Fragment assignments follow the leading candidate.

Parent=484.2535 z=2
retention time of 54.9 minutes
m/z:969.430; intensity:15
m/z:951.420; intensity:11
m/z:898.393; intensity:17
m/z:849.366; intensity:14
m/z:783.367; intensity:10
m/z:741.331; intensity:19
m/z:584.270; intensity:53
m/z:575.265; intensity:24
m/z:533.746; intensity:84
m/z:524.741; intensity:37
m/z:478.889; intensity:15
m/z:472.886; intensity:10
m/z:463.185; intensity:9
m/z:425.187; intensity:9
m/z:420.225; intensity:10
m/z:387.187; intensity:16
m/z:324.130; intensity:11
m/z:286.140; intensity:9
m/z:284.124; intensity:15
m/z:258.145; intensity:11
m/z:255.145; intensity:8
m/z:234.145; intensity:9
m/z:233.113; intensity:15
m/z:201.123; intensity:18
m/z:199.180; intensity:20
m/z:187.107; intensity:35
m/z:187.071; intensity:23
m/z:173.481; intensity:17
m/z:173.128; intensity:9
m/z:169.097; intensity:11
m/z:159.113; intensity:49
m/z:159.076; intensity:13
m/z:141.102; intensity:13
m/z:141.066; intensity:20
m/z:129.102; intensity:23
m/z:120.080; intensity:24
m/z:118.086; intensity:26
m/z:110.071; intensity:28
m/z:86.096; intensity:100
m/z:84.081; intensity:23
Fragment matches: [(118.09, "y1+"), (255.15, "y2+"), (741.33, "y6+"), (199.18, "a2+"), (324.13, "int(DHA)"), (86.10, "immonium L/I"), (110.07, "immonium H")]
Proposed peptides:
- ILYDHAHV (confidence 50%)
- LLDAHYHV (confidence 10%)
- another sequence or form (confidence 40%)
Different peptides fit this precursor.
Precursor neutral mass: 966.492 Da

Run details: In terms of species, the sample is from Homo sapiens. Conditions of this sample: run type: fraction series; strain: SK-N-MC expressing HLA-A*02:01; material: cells; health: Ewing sarcoma; treatment: interferon gamma; dose: 100 IU/mL; time: 24 h; extract: HLA class I peptides (bb7.2 immunoprecipitation); fraction: 1. The peptides were measured without protease digestion. Fragment spectra were generated by HCD and measured on Orbitrap Fusion.